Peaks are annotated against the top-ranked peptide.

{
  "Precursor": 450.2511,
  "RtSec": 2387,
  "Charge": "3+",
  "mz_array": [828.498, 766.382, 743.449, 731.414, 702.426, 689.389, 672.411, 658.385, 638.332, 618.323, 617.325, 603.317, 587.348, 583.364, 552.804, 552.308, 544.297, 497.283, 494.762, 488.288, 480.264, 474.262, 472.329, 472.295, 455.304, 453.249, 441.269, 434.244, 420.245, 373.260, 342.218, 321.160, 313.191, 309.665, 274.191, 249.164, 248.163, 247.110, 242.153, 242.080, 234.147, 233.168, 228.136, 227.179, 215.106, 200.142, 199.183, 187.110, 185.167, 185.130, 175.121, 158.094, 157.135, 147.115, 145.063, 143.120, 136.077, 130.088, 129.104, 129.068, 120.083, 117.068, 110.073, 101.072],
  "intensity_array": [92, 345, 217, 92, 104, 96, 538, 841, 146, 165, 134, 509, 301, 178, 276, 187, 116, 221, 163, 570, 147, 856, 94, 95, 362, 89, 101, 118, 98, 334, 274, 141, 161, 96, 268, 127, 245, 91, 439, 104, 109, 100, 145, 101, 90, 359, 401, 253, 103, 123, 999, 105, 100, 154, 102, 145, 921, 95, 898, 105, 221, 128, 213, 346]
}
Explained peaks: 175.121 y1, 136.077 Imm-Y, 488.288 y4, 603.317 y5, 455.304 b4, 101.072 Imm-Q, 766.382 y6, 373.260 y3, 342.218 b3, 274.191 y2, 583.364 b5, 158.094 y1-NH3
Suggested sequence: KNVLQYDDVVR
Conf.: firm
Also possible: none in contention
Modified residues: none
Chemical formula: C59H97N17O19
Theoretical neutral mass: 1347.7147 Da
Cleavages seen: 8 of 10
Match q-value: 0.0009
Stretches of unproven order: K1-V3

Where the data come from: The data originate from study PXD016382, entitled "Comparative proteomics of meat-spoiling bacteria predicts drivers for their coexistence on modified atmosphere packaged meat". Experimental condition: material: bacterial cells; medium: meat simulation medium; time: exponential growth phase. The protease here was trypsin. Mass spectrometer: Q Exactive HF-X. Fragmentation method: HCD.